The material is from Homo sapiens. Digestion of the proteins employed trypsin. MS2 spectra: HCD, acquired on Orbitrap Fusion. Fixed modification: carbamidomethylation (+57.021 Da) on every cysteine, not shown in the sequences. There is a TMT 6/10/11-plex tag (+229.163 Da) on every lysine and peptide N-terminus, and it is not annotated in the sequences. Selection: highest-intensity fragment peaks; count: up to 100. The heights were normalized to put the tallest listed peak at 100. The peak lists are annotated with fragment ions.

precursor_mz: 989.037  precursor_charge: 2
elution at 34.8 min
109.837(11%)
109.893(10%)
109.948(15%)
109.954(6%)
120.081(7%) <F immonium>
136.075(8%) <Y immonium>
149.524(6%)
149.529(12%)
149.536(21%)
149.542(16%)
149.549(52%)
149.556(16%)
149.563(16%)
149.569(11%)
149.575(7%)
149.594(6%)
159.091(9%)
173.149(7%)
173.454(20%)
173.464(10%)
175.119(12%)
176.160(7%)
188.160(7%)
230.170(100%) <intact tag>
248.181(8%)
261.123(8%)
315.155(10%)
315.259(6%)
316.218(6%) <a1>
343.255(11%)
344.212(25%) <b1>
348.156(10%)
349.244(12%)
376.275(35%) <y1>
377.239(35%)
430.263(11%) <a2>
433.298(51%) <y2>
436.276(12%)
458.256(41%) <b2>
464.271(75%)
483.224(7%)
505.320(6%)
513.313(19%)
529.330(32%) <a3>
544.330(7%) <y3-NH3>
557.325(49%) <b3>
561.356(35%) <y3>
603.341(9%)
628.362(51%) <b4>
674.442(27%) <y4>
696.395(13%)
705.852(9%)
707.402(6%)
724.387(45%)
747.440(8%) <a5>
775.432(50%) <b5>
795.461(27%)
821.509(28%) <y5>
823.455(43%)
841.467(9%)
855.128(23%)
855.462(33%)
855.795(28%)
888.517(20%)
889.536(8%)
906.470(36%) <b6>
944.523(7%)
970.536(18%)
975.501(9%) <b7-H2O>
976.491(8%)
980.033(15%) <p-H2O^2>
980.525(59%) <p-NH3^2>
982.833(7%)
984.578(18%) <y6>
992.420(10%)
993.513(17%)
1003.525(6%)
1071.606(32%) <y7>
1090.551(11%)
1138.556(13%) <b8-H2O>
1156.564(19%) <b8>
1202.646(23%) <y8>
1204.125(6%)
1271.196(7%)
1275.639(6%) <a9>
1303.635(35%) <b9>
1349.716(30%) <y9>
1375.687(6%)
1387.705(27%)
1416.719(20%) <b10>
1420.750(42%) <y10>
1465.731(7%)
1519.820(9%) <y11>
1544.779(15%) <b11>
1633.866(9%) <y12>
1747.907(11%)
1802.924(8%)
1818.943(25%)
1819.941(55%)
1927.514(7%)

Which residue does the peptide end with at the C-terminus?
Lysine, symbol K.

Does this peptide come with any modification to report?
No, none.

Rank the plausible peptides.
NNVAFMSYFLQGK
Chance of being right: 0.99

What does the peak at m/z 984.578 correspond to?
What appears at m/z 984.578 is y6, namely the last 6 residues (YFLQGK), charge 1+.